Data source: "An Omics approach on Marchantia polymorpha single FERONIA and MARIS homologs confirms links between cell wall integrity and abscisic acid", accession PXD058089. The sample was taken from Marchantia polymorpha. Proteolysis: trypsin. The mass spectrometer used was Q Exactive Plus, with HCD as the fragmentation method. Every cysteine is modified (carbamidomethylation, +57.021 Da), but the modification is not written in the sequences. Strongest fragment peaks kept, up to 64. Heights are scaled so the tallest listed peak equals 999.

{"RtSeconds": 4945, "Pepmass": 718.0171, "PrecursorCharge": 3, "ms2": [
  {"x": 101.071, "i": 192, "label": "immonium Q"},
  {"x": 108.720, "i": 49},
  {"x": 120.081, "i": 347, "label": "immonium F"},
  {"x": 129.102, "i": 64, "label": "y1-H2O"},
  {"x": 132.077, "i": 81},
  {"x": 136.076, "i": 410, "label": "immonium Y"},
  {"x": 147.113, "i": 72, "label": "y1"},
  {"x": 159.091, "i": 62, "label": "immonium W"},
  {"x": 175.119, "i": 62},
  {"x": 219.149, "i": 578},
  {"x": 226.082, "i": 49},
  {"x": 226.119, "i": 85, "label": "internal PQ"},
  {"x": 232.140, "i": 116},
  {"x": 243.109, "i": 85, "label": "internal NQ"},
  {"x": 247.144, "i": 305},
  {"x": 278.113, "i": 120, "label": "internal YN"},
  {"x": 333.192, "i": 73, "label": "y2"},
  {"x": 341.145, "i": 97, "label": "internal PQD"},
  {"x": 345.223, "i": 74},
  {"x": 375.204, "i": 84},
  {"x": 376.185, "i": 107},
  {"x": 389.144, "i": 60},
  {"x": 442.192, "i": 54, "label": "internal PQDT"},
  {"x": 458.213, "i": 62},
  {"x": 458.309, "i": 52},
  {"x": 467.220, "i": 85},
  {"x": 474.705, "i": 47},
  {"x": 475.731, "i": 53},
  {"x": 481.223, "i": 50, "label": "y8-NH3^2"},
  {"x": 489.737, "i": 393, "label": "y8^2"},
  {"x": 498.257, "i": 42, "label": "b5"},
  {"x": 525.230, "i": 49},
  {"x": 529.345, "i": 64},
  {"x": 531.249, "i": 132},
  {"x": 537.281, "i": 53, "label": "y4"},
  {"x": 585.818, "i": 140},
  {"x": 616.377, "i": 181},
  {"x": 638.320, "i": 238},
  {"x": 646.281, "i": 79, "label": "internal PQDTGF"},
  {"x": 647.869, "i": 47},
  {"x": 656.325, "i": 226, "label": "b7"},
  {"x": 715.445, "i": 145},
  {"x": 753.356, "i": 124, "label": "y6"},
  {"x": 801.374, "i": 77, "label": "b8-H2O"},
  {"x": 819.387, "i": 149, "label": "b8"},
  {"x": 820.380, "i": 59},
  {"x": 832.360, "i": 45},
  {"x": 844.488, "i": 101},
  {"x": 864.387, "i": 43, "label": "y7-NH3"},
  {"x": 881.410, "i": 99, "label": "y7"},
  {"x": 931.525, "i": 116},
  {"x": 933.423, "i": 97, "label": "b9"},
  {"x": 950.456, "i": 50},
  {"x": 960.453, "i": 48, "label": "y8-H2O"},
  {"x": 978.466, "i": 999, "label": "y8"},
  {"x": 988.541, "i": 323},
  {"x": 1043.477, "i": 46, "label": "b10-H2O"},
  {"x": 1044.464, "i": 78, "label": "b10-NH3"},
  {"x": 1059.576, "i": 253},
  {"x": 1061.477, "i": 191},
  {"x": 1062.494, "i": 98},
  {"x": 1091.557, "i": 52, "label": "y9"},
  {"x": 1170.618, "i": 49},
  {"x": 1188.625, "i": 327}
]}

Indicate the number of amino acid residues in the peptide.
Number of residues: 19.

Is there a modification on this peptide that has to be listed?
No reportable modification.

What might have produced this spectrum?
IPTDAGTYNQLPQDTGFWK
Match probability: 98%
Probable second peptide in the scan: FVQAGSEVSALLGR/2 at m/z 717.39, with y1 175.119, y2 232.140, b2 247.144, y3 345.223, b3 375.204, y4 458.309, y5 529.345, y6 616.377, y7 715.445, y8 844.488, y9 931.525, y10 988.541, y11 1059.576